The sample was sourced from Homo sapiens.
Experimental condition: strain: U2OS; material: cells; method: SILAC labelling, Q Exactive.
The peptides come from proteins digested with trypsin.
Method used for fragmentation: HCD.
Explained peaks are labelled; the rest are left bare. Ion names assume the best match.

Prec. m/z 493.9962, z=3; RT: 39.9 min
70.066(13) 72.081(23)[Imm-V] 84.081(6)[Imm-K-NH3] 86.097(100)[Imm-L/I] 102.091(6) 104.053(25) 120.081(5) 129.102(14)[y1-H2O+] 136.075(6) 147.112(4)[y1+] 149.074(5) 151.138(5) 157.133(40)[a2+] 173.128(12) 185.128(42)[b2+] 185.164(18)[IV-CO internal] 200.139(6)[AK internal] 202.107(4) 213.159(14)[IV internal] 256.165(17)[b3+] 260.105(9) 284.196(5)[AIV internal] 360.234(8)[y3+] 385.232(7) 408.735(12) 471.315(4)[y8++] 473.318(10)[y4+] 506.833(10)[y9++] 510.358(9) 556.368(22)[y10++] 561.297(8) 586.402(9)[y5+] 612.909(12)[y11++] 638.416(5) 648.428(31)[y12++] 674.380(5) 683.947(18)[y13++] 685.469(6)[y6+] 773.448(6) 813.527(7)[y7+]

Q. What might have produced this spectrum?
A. LAAIVAKQVLLGRK
Reliability: 99%

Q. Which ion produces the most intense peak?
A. The signal at m/z 86.097 corresponds to Imm-L/I, namely the immonium ion of leucine or isoleucine.

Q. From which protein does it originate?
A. Large ribosomal subunit protein uL13 (RPL13A, P40429), residues 19 to 32.

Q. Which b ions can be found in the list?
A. b2 and b3.